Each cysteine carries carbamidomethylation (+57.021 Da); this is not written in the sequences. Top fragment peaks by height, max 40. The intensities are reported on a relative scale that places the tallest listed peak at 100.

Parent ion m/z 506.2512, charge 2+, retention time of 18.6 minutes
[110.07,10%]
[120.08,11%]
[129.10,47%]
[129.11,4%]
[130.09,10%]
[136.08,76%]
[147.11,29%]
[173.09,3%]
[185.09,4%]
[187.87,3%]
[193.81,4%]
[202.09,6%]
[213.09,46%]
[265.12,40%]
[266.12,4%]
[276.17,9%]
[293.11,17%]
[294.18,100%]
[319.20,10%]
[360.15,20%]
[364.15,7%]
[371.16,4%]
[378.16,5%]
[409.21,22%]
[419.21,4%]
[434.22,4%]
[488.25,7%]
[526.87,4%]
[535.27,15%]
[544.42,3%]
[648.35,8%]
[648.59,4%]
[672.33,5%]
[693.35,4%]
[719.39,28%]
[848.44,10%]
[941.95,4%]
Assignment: YEAITDTAK
Est. probability: 0.99
Lower-ranked matches: none in contention
PTMs: none
Chemical formula: C44H70N10O17
Calculated mass: 1010.4920 Da
Mass error: -4.1 ppm
Explained intensity: 51%
Ion assignments: y1-H2O at 129.10, y1-NH3 at 130.09, immonium Y at 136.08, y1 at 147.11, internal TA at 173.09, a2 at 265.12, b2 at 293.11, y3 at 319.20, b3 at 364.15, y4 at 434.22, y5 at 535.27, y6 at 648.35, y7 at 719.39, y8 at 848.44

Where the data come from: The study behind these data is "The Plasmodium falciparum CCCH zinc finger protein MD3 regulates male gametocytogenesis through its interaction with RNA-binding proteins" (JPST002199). Sample conditions: organism: Plasmodium falciparum. Protein digestion was performed with trypsin. Note that fragmentation was by HCD.